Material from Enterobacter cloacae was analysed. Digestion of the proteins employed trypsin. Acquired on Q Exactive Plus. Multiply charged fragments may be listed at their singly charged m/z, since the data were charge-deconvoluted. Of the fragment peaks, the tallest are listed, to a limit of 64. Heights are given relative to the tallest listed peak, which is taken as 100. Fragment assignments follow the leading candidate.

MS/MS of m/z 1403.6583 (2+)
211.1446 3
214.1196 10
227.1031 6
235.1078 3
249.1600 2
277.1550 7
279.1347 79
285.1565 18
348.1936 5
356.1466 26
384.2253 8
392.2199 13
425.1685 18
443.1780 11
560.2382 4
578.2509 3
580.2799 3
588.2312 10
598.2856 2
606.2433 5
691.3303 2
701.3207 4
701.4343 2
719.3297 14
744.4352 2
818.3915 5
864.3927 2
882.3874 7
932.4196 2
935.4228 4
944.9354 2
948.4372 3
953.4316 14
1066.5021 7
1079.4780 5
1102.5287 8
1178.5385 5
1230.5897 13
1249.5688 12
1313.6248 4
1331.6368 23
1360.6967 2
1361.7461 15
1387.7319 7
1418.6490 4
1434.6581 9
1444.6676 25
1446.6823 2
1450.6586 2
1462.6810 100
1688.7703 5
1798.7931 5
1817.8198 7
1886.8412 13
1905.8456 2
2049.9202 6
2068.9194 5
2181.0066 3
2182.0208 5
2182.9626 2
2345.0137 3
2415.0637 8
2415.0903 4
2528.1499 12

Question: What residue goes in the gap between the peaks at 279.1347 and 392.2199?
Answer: The residue matching the gap of 113.0852 is leucine or isoleucine (L/I), residue mass 113.0841.

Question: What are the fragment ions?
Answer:
1462.6810 → b13
279.1347 → y2
356.1466 → int PEE
1444.6676 → b13-18
1331.6368 → b12
285.1565 → b3
719.3297 → int PEESYL
1230.5897 → b11
1886.8412 → b17-18
392.2199 → y3
2528.1499 → b22
443.1780 → int PEES
214.1196 → b2
384.2253 → b4
1102.5287 → b10
1817.8198 → b16
277.1550 → int YL
227.1031 → int PE
2049.9202 → b18-18
1688.7703 → b15
2182.0208 → b19 iso1
348.1936 → int LYA
818.3915 → b8
606.2433 → int PEESY
1313.6248 → b12-18
2415.0903 → b21
948.4372 → b9-17
235.1078 → int YA
2181.0066 → b19
211.1446 → int LP
249.1600 → int YL-28

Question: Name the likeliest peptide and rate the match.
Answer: NVAVFDTAFHQTMPEESYLYALPY
Chance of being right: 0.99

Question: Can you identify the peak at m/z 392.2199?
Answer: Assignment for m/z 392.2199: y3, i.e. the last 3 residues (LPY), charge 1+.

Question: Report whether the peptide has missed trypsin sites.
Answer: No site was missed.

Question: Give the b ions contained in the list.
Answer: b2, b3, b4, b8, b10, b11, b12, b13, b15, b16, b19, b21 and b22.